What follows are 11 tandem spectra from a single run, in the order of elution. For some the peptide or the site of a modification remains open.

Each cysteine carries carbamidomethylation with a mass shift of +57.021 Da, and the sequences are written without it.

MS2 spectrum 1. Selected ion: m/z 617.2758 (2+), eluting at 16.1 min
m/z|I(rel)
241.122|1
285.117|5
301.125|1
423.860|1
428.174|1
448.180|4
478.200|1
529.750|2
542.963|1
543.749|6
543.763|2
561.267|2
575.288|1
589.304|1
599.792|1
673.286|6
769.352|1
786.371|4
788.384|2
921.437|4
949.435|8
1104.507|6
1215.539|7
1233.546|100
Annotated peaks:
* 285.12 = y2 +HE
* 448.18 = y3 +Y
* 561.27 = y4 +L
* 673.29 = b6
* 786.37 = b7 +L
* 949.44 = b8 +Y
* 543.75 = b9^2 +H
* 769.35 = b7-17
* 921.44 = a8
* 1233.55 = prec
Peptide call: TREGNDLYHE
Match confidence: 0.90
Molecular formula: C51H76N16O20
Calculated mass: 1232.5422 Da
Precursor error: -4.2 ppm
Share of listed intensity explained: 83%
Bond coverage: 4 of 9
Protein match: ATP synthase subunit beta (atpD, Q9A2V9)
Order taken from the database: T1-D6

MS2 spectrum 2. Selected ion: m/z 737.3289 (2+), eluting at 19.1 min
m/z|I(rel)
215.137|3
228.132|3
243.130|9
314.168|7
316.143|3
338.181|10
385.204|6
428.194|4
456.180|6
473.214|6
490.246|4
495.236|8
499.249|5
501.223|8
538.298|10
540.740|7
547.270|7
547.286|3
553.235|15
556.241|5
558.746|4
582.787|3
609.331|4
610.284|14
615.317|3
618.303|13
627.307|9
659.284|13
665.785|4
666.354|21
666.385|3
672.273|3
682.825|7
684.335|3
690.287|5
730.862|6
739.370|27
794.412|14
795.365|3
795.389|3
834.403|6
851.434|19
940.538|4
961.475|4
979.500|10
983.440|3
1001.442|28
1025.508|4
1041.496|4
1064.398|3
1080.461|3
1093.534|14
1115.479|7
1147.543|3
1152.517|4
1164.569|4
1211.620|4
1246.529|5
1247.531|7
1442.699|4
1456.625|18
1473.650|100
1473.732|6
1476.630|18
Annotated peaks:
* 456.18 = y5
* 553.24 = y6 +P
* 690.29 = y7 +H
* 1001.44 = y10 +PVD
* 501.22 = y10^2
* 1115.48 = y11 +N
* 1246.53 = y12 +M
* 659.28 = y13^2 +A
* 228.13 = b3 +GVA
* 473.21 = b5 +MN
* 672.27 = y7-18
* 983.44 = y10-18
* 1473.65 = prec
* 1247.53 = y12+i
Peptide call: GVAMNPVDHPHGGGE
Match confidence: 0.99
Molecular formula: C61H92N20O21S
Calculated mass: 1472.6467 Da
Precursor error: -2.3 ppm
Share of listed intensity explained: 36%
Bond coverage: 7 of 14
Protein match: Large ribosomal subunit protein uL2 (rplB, B8H4D7)
Order taken from the database: G1-V2, P6-D8, H11-E15

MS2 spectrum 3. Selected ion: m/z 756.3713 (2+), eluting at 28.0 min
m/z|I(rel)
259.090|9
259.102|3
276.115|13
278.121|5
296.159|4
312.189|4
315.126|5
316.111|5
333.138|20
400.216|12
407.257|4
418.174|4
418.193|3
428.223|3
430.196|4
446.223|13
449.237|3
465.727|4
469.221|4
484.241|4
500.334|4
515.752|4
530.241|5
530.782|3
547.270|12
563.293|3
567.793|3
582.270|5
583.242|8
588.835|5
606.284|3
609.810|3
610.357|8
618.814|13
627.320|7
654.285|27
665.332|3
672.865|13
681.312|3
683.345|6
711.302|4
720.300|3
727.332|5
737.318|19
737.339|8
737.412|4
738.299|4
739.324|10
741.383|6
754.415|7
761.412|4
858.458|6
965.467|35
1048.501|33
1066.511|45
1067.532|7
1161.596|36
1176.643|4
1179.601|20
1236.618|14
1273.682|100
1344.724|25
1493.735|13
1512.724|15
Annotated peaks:
* 276.12 = y2 +QE
* 333.14 = y3 +G
* 446.22 = y4 +L
* 547.27 = y5 +T
* 858.46 = y8 +TPL
* 583.24 = b5
* 654.29 = b6 +A
* 965.47 = b9 +TPL
* 1066.51 = b10 +T
* 1179.60 = b11 +L
* 1236.62 = b12 +G
* 618.81 = b12^2
* 259.09 = y2-17
* 315.13 = y3-18
* 316.11 = y3-17
* 530.24 = y5-17
* 737.32 = b7-18
* 738.30 = b7-17
* 1048.50 = b10-18
* 1161.60 = b11-18
* 609.81 = b12-18^2
* 312.19 = TPL internal
* 400.22 = TLGQ internal
* 610.36 = PLTLGQ internal
Peptide call: THTQDATPLTLGQE
Match confidence: 0.90
Molecular formula: C63H102N18O25
Calculated mass: 1510.7264 Da
Precursor error: +1.1 ppm
Share of listed intensity explained: 54%
Bond coverage: 6 of 13
Protein match: Fumarate hydratase class II (fumC, Q9A6I5)
Order taken from the database: T1-D5, T7-L9, Q13-E14

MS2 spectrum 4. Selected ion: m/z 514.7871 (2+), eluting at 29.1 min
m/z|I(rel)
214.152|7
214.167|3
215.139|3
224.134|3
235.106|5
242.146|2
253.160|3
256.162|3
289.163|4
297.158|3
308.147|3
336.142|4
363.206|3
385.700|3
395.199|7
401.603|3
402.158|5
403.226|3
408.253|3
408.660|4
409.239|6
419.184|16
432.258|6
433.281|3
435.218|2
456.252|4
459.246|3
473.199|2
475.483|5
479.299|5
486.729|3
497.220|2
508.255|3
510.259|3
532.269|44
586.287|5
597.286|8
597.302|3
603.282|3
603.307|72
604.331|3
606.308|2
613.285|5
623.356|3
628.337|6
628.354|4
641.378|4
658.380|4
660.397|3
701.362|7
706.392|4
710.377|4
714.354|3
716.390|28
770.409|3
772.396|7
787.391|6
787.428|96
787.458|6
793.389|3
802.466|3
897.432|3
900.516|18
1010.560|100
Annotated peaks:
* 419.18 = y3 +RDE
* 532.27 = y4 +I
* 603.31 = y5 +A
* 716.39 = y6 +L
* 787.43 = y7 +A
* 900.52 = y8 +I
* 242.15 = b2 +QI
* 402.16 = y3-17
* 385.70 = y7-17^2
* 409.24 = b4-17
* 479.30 = b5-18
* 432.26 = b8-18^2
* 214.15 = a2
* 456.25 = AIRD internal
Peptide call: QIALAIRDE
Match confidence: 0.99
Molecular formula: C44H77N13O15
Calculated mass: 1027.5662 Da
Precursor error: -6.4 ppm
Share of listed intensity explained: 52%
Bond coverage: 6 of 8
Protein match: 5-methyltetrahydropteroyltriglutamate--homocysteine methyltransferase (metE, Q9AAW1)
Order taken from the database: R7-E9

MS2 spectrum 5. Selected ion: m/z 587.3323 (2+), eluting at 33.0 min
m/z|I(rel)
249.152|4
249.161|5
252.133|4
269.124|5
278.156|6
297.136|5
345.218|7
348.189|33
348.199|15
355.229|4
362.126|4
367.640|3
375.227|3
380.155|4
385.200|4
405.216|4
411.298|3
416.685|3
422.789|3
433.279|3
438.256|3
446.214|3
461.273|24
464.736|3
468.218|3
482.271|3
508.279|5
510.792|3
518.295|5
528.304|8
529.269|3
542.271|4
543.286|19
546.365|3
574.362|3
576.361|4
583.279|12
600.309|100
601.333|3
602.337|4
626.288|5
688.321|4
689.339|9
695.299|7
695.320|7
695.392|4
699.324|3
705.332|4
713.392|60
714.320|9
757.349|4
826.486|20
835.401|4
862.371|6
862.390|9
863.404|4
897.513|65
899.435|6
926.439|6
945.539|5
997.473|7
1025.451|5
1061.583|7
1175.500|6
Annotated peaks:
* 543.29 = y6
* 600.31 = y7 +G
* 713.39 = y8 +L
* 826.49 = y9 +L
* 897.51 = y10 +A
* 348.19 = b3 +LYA
* 461.27 = b4 +L
* 574.36 = b5 +L
* 583.28 = y7-17
* 249.16 = a2
* 433.28 = a4
* 546.37 = a5
* 269.12 = GPN internal
Peptide call: LYALLGPNGAGK
Match confidence: 0.90
Molecular formula: C54H88N14O15
Calculated mass: 1172.6554 Da
Precursor error: -4.5 ppm
Share of listed intensity explained: 59%
Bond coverage: 5 of 11
Protein match: ABC transporter ATP-binding protein (CCNA_00881, A0A0H3C816)
Order taken from the database: L1-Y2, P7-K12

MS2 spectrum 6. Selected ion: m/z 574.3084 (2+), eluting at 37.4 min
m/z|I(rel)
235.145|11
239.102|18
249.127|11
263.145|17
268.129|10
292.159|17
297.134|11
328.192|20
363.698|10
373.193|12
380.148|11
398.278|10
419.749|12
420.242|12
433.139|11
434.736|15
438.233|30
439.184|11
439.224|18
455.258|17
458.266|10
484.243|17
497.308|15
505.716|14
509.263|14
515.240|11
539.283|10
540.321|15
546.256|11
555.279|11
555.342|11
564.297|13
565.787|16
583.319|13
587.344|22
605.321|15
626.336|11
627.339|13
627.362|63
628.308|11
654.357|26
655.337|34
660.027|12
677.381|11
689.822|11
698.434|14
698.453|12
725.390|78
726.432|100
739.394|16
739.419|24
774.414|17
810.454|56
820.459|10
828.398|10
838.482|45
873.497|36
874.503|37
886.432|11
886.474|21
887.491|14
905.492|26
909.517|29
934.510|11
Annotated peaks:
* 239.10 = y2 +YG
* 934.51 = y10
* 484.24 = b6
* 583.32 = b7 +V
* 654.36 = b8 +A
* 725.39 = b9 +A
* 838.48 = b10 +L
* 909.52 = b11 +A
* 820.46 = b10-18
* 565.79 = prec-17^2
Peptide call: VGGAQAVAALAYG
Match confidence: 0.99
Molecular formula: C51H82N14O16
Calculated mass: 1146.6033 Da
Precursor error: -0.9 ppm
Share of listed intensity explained: 21%
Bond coverage: 7 of 12
Protein match: Histidinol dehydrogenase (hisD, Q9A5V1)
Order taken from the database: V1-G3, A4-A6, Y12-G13

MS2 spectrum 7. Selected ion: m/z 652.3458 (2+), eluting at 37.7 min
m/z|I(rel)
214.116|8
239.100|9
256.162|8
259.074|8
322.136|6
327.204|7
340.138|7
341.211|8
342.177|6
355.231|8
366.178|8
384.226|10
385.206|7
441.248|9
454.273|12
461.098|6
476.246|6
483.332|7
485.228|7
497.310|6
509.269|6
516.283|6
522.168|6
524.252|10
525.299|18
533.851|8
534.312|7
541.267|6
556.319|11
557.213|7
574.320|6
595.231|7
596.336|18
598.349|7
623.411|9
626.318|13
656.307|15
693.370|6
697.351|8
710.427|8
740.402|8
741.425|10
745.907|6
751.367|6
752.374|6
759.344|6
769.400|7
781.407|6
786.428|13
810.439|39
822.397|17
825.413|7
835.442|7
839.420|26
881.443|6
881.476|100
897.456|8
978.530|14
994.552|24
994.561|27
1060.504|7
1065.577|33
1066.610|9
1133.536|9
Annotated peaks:
* 810.44 = b8
* 881.48 = b9 +A
* 994.56 = b10 +L
* 1060.50 = y11-17
* 327.20 = AAAL internal
Peptide call: IINEPTAAALAYG
Match confidence: 0.70
Next best: anything else, probability 0.30

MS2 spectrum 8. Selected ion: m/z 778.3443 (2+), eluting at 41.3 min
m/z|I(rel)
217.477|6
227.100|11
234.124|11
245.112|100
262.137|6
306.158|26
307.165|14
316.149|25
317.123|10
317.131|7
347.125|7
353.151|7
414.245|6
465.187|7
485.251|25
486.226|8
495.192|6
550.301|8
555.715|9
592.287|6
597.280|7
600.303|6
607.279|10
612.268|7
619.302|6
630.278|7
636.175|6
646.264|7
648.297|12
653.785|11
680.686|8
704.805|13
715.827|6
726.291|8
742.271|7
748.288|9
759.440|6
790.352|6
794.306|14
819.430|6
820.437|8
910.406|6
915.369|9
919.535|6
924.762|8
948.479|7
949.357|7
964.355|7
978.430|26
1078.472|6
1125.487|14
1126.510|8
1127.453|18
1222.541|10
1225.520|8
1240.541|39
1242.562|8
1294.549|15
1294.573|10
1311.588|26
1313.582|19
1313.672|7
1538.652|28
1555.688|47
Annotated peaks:
* 245.11 = y2 +PE
* 316.15 = y3 +A
* 592.29 = y5 +YL
* 1222.54 = y10
* 1127.45 = b8
* 1240.54 = b9 +L
* 1311.59 = b10 +A
* 227.10 = y2-18
* 646.26 = b5-18
* 555.72 = b8-17^2
* 612.27 = b9-17^2
* 1294.55 = b10-17
* 306.16 = a2
* 1555.69 = prec
* 485.25 = HYLA internal
Peptide call: WFDTNYHYLAPE
Match confidence: 0.80
Next best: anything else, probability 0.20

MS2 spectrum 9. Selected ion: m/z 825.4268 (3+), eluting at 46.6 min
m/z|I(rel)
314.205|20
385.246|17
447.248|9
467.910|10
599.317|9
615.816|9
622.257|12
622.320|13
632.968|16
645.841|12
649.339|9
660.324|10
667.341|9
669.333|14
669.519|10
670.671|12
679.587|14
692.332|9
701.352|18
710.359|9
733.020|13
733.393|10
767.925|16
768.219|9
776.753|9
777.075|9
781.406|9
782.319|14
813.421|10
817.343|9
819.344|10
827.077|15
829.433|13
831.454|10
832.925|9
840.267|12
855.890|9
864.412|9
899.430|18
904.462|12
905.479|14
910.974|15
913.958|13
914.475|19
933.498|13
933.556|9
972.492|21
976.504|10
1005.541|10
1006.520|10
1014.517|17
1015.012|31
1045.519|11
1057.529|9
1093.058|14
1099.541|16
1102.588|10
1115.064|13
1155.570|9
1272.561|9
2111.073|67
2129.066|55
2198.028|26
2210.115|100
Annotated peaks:
* 447.25 = y4
* 667.34 = y6 +GY
* 1045.52 = y21^2
* 314.21 = b3 +TVL
* 385.25 = b4 +A
* 710.36 = b15^2
* 781.41 = b17^2 +AA
* 904.46 = b19^2 +FV
* 1014.52 = b21^2 +GY
* 2129.07 = b22 +T
* 615.82 = b13-17^2
* 701.35 = b15-18^2
* 2111.07 = b22-18
* 2210.12 = b23-18
* 1155.57 = b24-17^2
* 1015.01 = b21^2+i
Peptide call: TVLAPTSAHGTNPATAAFVGYTVVE
Match confidence: 0.70
Next best: anything else, probability 0.30

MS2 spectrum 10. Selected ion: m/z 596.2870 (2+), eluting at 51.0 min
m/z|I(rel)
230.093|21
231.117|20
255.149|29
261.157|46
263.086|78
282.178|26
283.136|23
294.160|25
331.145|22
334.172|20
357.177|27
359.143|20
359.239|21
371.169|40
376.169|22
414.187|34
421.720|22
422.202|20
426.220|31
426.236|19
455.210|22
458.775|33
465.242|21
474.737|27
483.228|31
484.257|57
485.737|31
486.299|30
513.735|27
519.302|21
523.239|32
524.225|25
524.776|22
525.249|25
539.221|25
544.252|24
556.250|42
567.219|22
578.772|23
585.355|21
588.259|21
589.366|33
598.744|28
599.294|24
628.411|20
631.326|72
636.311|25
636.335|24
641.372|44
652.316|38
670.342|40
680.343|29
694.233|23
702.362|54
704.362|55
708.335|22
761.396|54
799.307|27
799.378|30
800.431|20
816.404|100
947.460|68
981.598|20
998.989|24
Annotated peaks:
* 263.09 = y2 +DE
* 376.17 = y3 +I
* 523.24 = y4 +F
* 636.31 = y5 +I
* 283.14 = b3 +NAP
* 556.25 = b5 +CI
* 816.40 = b7 +IF
* 539.22 = b5-17
* 652.32 = b6-17
* 799.38 = b7-17
* 255.15 = a3
* 484.26 = PCII internal
* 631.33 = PCIIF internal
Peptide call: NAPCIIFIDE
Match confidence: 0.99
Molecular formula: C53H82N12O17S
Calculated mass: 1190.5642 Da
Precursor error: -4.0 ppm
Share of listed intensity explained: 28%
Bond coverage: 5 of 9
Protein match: ATP-dependent zinc metalloprotease FtsH (ftsH, B8H444)
Order taken from the database: N1-P3, C4-I5, D9-E10

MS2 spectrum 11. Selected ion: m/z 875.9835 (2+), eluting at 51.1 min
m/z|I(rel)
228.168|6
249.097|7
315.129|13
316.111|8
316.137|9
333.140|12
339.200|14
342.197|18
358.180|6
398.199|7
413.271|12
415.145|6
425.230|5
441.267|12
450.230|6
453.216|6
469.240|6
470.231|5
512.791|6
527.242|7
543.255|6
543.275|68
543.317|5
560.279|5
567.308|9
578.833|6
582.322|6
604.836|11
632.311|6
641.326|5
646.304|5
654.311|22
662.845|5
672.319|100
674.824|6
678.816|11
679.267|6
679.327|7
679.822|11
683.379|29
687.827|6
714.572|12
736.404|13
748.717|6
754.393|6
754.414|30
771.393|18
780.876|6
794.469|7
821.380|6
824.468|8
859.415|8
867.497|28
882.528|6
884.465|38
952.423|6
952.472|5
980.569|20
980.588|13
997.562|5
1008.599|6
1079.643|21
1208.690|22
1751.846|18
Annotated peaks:
* 333.14 = y3 +QGE
* 543.28 = y5 +PI
* 672.32 = y6 +E
* 771.39 = y7 +V
* 884.47 = y8 +L
* 997.56 = y9 +I
* 683.38 = b7
* 754.41 = b8 +A
* 867.50 = b9 +I
* 980.57 = b10 +L
* 1079.64 = b11 +V
* 1208.69 = b12 +E
* 315.13 = y3-18
* 316.11 = y3-17
* 654.31 = y6-18
* 736.40 = b8-18
* 339.20 = PIQ internal
* 469.24 = PQTAA internal
* 582.32 = PQTAAI internal
Peptide call: AITPQTAAILVEPIQGE
Match confidence: 0.90
Molecular formula: C78H131N19O26
Calculated mass: 1749.9513 Da
Precursor error: +0.7 ppm
Share of listed intensity explained: 58%
Bond coverage: 7 of 16
Protein match: Acetylornithine aminotransferase 1 (argD1, Q9AAL3)
Order taken from the database: A1-A7, P13-I14, Q15-E17

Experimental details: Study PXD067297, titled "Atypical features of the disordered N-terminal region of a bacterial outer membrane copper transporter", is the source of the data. Organism(s): Caulobacter vibrioides NA1000. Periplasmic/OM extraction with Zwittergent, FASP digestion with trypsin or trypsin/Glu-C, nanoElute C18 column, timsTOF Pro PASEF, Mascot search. Recorded for this sample: strain: NA1000; medium: PYE. The enzyme used for digestion was trypsin. For these measurements the instrument was timsTOF Pro.